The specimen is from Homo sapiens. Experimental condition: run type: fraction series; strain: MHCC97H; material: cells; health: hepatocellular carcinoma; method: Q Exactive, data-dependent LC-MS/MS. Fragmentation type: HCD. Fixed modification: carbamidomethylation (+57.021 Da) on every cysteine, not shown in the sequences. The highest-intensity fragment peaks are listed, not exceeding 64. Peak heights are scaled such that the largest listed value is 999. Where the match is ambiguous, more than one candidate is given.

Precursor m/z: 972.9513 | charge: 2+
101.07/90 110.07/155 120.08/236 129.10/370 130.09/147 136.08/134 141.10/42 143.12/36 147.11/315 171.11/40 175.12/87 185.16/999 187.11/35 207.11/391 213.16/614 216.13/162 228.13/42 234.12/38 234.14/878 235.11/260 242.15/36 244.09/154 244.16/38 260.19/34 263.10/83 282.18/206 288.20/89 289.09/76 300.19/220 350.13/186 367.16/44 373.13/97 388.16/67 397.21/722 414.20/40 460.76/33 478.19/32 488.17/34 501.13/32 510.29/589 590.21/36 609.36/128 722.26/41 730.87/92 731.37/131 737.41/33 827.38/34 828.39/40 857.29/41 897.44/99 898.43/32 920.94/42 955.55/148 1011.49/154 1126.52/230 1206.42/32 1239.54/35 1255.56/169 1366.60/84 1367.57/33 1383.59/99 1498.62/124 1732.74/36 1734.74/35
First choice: LVSFDQEDNCQVLYSK (near certain)
Molecular formula: C84H129N21O30S; Precursor mass error: -2.8 ppm; Share of listed intensity explained: 82%; Bond coverage: 11 of 15; From protein: 1-phosphatidylinositol 4,5-bisphosphate phosphodiesterase eta-1 (PLCH1, Q4KWH8); Precursor neutral mass: 1943.888 Da
Peak assignments: 147.11 [y1+], 234.14 [y2+], 397.21 [y3+], 510.29 [y4+], 609.36 [y5+], 897.44 [y7+], 1011.49 [y8+], 1126.52 [y9+], 1255.56 [y10+], 1732.74 [y14+], 213.16 [b2+], 300.19 [b3+], 129.10 [y1-H2O+], 130.09 [y1-NH3+], 216.13 [y2-H2O+], 1366.60 [y11-NH3+], 282.18 [b3-H2O+], 185.16 [a2+], 187.11 [VS internal], 207.11 [SF-CO internal], 228.13 [QV internal], 235.11 [SF internal], 244.09 [DQ internal], 263.10 [FD internal], 289.09 [CQ internal], 350.13 [SFD internal], 373.13 [DQE internal], 388.16 [CQV internal], 478.19 [SFDQ internal], 101.07 [imm Q], 120.08 [imm F], 136.08 [imm Y]